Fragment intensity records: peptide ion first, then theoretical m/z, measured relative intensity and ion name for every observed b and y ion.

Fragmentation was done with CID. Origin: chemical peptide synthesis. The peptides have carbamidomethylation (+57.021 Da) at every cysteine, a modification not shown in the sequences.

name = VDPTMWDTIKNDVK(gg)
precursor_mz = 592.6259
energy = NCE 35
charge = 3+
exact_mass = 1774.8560
m/z=215.103; relInt=70; assignment=b2
m/z=261.156; relInt=30; assignment=y1
m/z=360.224; relInt=20; assignment=y2
m/z=616.817; relInt=20; assignment=y9^2
m/z=651.313; relInt=10; assignment=b11^2
m/z=682.337; relInt=10; assignment=y10^2
m/z=708.827; relInt=20; assignment=b12^2
m/z=732.861; relInt=20; assignment=y11^2
m/z=758.361; relInt=10; assignment=b13^2
m/z=781.388; relInt=999; assignment=y12^2
m/z=830.473; relInt=10; assignment=y6
m/z=838.901; relInt=30; assignment=y13^2
//

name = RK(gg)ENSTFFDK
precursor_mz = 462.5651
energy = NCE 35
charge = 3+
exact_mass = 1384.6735
m/z=147.113; relInt=40; assignment=y1
m/z=200.127; relInt=20; assignment=b2^2
m/z=262.140; relInt=80; assignment=y2
m/z=264.648; relInt=90; assignment=b3^2
m/z=278.642; relInt=50; assignment=y4^2
m/z=321.670; relInt=180; assignment=b4^2
m/z=329.166; relInt=100; assignment=y5^2
m/z=365.186; relInt=220; assignment=b5^2
m/z=372.682; relInt=60; assignment=y6^2
m/z=399.246; relInt=120; assignment=b2
m/z=409.208; relInt=390; assignment=y3
m/z=415.709; relInt=260; assignment=b6^2
m/z=429.703; relInt=50; assignment=y7^2
m/z=489.244; relInt=90; assignment=b7^2
m/z=528.289; relInt=190; assignment=b3
m/z=556.277; relInt=999; assignment=y4
m/z=562.778; relInt=80; assignment=b8^2
m/z=615.293; relInt=80; assignment=y9^2
m/z=620.291; relInt=220; assignment=b9^2
m/z=642.332; relInt=130; assignment=b4
m/z=657.324; relInt=549; assignment=y5
m/z=729.364; relInt=50; assignment=b5
m/z=744.356; relInt=180; assignment=y6
m/z=830.411; relInt=20; assignment=b6
m/z=858.399; relInt=40; assignment=y7
//

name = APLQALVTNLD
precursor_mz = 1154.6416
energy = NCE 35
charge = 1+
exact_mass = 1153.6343
m/z=410.240; relInt=70; assignment=b4
m/z=481.277; relInt=60; assignment=b5
m/z=594.361; relInt=170; assignment=b6
m/z=674.372; relInt=30; assignment=y6
m/z=693.429; relInt=519; assignment=b7
m/z=745.409; relInt=40; assignment=y7
m/z=794.477; relInt=140; assignment=b8
m/z=873.468; relInt=230; assignment=y8
m/z=908.520; relInt=310; assignment=b9
m/z=986.552; relInt=110; assignment=y9
m/z=1021.604; relInt=999; assignment=b10
m/z=1083.604; relInt=20; assignment=y10
//

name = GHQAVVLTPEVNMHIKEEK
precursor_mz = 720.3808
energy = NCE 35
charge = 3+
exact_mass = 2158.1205
m/z=276.155; relInt=42; assignment=y2
m/z=323.146; relInt=94; assignment=b3
m/z=392.222; relInt=21; assignment=y6^2
m/z=394.183; relInt=114; assignment=b4
m/z=405.198; relInt=31; assignment=y3
m/z=457.742; relInt=21; assignment=y7^2
m/z=493.252; relInt=177; assignment=b5
m/z=514.763; relInt=31; assignment=y8^2
m/z=516.777; relInt=10; assignment=b10^2
m/z=533.293; relInt=42; assignment=y4
m/z=564.298; relInt=94; assignment=y9^2
m/z=566.311; relInt=21; assignment=b11^2
m/z=592.320; relInt=135; assignment=b6
m/z=623.333; relInt=21; assignment=b12^2
m/z=628.819; relInt=21; assignment=y10^2
m/z=646.377; relInt=73; assignment=y5
m/z=677.345; relInt=364; assignment=y11^2
m/z=688.853; relInt=94; assignment=b13^2
m/z=705.404; relInt=125; assignment=b7
m/z=727.869; relInt=62; assignment=y12^2
m/z=757.383; relInt=31; assignment=b14^2
m/z=783.436; relInt=42; assignment=y6
m/z=784.411; relInt=270; assignment=y13^2
m/z=806.452; relInt=104; assignment=b8
m/z=813.925; relInt=52; assignment=b15^2
m/z=833.945; relInt=531; assignment=y14^2
m/z=883.479; relInt=531; assignment=y15^2
m/z=914.476; relInt=31; assignment=y7
m/z=918.998; relInt=770; assignment=y16^2
m/z=942.493; relInt=125; assignment=b17^2
m/z=983.027; relInt=999; assignment=y17^2
m/z=1007.015; relInt=42; assignment=b18^2
m/z=1028.519; relInt=52; assignment=y8
m/z=1032.547; relInt=21; assignment=b10
m/z=1051.557; relInt=10; assignment=y18^2
m/z=1127.588; relInt=31; assignment=y9
m/z=1245.659; relInt=10; assignment=b12
m/z=1353.683; relInt=125; assignment=y11
m/z=1454.731; relInt=21; assignment=y12
//

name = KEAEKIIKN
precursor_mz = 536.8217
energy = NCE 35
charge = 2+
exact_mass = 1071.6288
m/z=258.145; relInt=138; assignment=b2
m/z=329.182; relInt=138; assignment=b3
m/z=374.240; relInt=207; assignment=y3
m/z=458.225; relInt=310; assignment=b4
m/z=470.795; relInt=34; assignment=b8^2
m/z=472.774; relInt=344; assignment=y8^2
m/z=487.324; relInt=241; assignment=y4
m/z=586.320; relInt=241; assignment=b5
m/z=615.419; relInt=241; assignment=y5
m/z=699.404; relInt=482; assignment=b6
m/z=744.461; relInt=138; assignment=y6
m/z=815.499; relInt=999; assignment=y7
m/z=944.541; relInt=792; assignment=y8
//

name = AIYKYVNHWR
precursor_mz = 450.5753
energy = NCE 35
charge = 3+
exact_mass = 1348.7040
m/z=175.119; relInt=10; assignment=y1
m/z=185.128; relInt=80; assignment=b2
m/z=249.632; relInt=20; assignment=y3^2
m/z=306.654; relInt=20; assignment=y4^2
m/z=356.188; relInt=20; assignment=y5^2
m/z=361.198; relInt=60; assignment=y2
m/z=426.734; relInt=70; assignment=b7^2
m/z=437.720; relInt=70; assignment=y6^2
m/z=495.264; relInt=30; assignment=b8^2
m/z=498.257; relInt=50; assignment=y3
m/z=501.767; relInt=120; assignment=y7^2
m/z=583.299; relInt=999; assignment=y8^2
m/z=612.300; relInt=40; assignment=y4
m/z=639.350; relInt=60; assignment=b5
m/z=711.369; relInt=20; assignment=y5
m/z=852.461; relInt=20; assignment=b7
m/z=874.432; relInt=50; assignment=y6
//

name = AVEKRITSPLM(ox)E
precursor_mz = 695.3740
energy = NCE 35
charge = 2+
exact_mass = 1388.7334
m/z=295.096; relInt=310; assignment=y2
m/z=408.180; relInt=103; assignment=y3
m/z=428.250; relInt=69; assignment=b4
m/z=491.788; relInt=69; assignment=b9^2
m/z=505.233; relInt=999; assignment=y4
m/z=545.800; relInt=551; assignment=y9^2
m/z=548.330; relInt=344; assignment=b10^2
m/z=584.352; relInt=310; assignment=b5
m/z=592.265; relInt=689; assignment=y5
m/z=610.321; relInt=413; assignment=y10^2
m/z=621.847; relInt=758; assignment=b11^2
m/z=659.855; relInt=241; assignment=y11^2
m/z=798.483; relInt=586; assignment=b7
m/z=806.396; relInt=69; assignment=y7
m/z=885.515; relInt=551; assignment=b8
m/z=962.498; relInt=207; assignment=y8
m/z=1090.593; relInt=103; assignment=y9
m/z=1095.652; relInt=586; assignment=b10
m/z=1219.635; relInt=69; assignment=y10
//

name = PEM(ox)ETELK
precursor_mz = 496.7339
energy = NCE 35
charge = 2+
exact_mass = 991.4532
m/z=147.113; relInt=161; assignment=y1
m/z=227.103; relInt=451; assignment=b2
m/z=245.647; relInt=129; assignment=y4^2
m/z=260.197; relInt=612; assignment=y2
m/z=310.169; relInt=129; assignment=y5^2
m/z=374.138; relInt=322; assignment=b3
m/z=383.686; relInt=64; assignment=y6^2
m/z=389.239; relInt=258; assignment=y3
m/z=448.207; relInt=193; assignment=y7^2
m/z=490.287; relInt=612; assignment=y4
m/z=503.181; relInt=129; assignment=b4
m/z=604.228; relInt=161; assignment=b5
m/z=619.330; relInt=290; assignment=y5
m/z=733.271; relInt=677; assignment=b6
m/z=766.365; relInt=999; assignment=y6
m/z=846.355; relInt=419; assignment=b7
m/z=895.408; relInt=322; assignment=y7
//